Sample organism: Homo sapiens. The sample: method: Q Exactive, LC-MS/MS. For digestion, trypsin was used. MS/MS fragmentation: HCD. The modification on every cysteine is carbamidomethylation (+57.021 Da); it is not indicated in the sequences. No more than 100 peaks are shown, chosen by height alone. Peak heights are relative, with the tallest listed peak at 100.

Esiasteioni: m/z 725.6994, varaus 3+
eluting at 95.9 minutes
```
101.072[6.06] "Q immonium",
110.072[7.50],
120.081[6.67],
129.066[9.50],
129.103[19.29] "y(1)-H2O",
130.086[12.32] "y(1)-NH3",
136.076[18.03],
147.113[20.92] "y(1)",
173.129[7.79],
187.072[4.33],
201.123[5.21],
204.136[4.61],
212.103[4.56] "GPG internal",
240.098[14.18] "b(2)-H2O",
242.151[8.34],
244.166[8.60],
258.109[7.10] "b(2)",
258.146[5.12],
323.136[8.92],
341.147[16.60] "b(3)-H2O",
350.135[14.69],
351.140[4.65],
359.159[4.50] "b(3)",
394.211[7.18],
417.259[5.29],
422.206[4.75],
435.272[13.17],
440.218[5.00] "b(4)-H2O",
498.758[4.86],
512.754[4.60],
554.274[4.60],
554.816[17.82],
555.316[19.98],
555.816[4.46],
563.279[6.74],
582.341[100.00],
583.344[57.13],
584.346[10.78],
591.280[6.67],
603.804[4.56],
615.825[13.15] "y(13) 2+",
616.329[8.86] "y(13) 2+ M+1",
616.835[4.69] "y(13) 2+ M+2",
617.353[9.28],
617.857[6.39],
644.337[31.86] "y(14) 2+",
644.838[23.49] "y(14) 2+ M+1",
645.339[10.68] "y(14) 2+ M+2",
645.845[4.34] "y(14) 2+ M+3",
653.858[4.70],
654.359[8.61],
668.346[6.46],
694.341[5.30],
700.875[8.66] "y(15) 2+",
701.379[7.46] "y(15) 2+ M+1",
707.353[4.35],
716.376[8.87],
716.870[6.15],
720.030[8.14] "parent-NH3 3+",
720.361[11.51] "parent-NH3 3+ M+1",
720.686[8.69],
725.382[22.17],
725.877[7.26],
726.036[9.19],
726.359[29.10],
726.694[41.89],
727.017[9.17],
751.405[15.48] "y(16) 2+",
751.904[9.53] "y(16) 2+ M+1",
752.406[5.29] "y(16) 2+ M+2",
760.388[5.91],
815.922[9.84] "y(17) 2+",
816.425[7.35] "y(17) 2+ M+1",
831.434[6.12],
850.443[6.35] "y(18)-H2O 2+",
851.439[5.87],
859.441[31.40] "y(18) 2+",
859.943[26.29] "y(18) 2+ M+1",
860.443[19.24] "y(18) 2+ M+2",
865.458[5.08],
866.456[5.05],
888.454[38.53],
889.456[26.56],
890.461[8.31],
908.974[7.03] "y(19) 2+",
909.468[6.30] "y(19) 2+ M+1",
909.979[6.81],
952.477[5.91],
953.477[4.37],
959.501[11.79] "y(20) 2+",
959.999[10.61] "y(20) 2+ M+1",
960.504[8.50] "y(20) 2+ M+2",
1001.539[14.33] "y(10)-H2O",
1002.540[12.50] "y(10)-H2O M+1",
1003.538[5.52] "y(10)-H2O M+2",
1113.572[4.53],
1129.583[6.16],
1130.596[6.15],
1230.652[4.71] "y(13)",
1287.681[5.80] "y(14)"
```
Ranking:
  EQTVSETLGPGGEAVRSAASTK (confidence 90%)
PTMs: none
Chemical formula: C89H151N27O36
Error: -2.4 ppm
Matched intensity: 39%
Bond coverage: 9 of 21
Organism: Homo sapiens
Measured neutral mass: 2174.076 Da
Residues the ladder does not order: E1-Q2, P10-T21